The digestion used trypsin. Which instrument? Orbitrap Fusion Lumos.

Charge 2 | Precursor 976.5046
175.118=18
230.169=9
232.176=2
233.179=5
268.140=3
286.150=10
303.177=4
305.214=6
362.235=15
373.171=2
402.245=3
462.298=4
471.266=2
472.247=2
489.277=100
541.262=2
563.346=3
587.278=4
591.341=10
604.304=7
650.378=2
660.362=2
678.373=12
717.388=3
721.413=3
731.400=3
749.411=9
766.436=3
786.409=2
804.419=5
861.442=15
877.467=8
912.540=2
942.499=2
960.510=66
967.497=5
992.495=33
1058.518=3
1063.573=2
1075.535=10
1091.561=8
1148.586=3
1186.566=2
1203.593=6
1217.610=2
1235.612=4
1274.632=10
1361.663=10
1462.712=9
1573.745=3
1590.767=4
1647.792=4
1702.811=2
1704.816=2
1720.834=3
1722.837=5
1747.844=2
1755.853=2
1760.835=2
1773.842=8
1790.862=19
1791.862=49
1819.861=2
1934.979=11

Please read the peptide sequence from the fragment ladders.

Precursor: m/z 976.5046; charge: 2+; neutral mass: 1950.995 Da.

y ions in order from the C-terminus, measured from water plus a proton (19.018):
y1 175.118: +156.100 = R
y2 303.177: +128.059 = Q
y3 402.245: +99.068 = V
y4 489.277: +87.032 = S
y5 604.304: +115.027 = D
y6 717.388: +113.084 = L/I
y7 804.419: +87.031 = S
y8 861.442: +57.023 = G
y9 960.510: +99.068 = V
y10 1075.535: +115.025 = D
y11 1203.593: +128.058 = Q
y12 1274.632: +71.039 = A
y13 1361.663: +87.031 = S
y14 1462.712: +101.049 = T
y15 1590.767: +128.055 = Q
Going from the last y ion to the whole peptide (MH+): 361.23 = G with the terminal +304.21

We read the b series from the N-terminus, starting from a proton (1.007):
b1 362.235: +361.228 = G with the terminal +304.21
b3 591.341: +229.106 = possibly Q + T
b4 678.373: +87.032 = S
b5 749.411: +71.038 = A
b6 877.467: +128.056 = Q
b7 992.495: +115.028 = D
b8 1091.561: +99.066 = V
b9 1148.586: +57.025 = G
b10 1235.612: +87.026 = S

Peptide matched to the spectrum: (tmtpro)-GQTSAQDVGSLDSVQR, computed mass 1950.993 Da. These steps cannot tell L from I.

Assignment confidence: high
Fragment annotation: 489.277 y4, 960.510 y9, 992.495 b7, 175.118 y1, 362.235 b1, 861.442 y8, 678.373 b4, 286.150 y2-17, 591.341 b3, 1075.535 y10, 1361.663 y13, 1274.632 y12, 749.411 b5, 1462.712 y14, 877.467 b6, 1091.561 b8, 604.304 y5, 305.214 intact tag, 1203.593 y11, 967.497 p-18(2+), 804.419 y7, 462.298 a2, 303.177 y2, 1590.767 y15, 1235.612 b10, 587.278 y5-17, 402.245 y3, 563.346 a3, 1058.518 y10-17, 1148.586 b9, 721.413 a5, 1573.745 y15-17, 717.388 y6, 731.400 b5-18, 471.266 y4-18, 472.247 y4-17, 650.378 a4, 660.362 b4-18, 1186.566 y11-17, 942.499 y9-18, 373.171 GSLD internal, 1063.573 a8, 1217.610 b10-18, 786.409 y7-18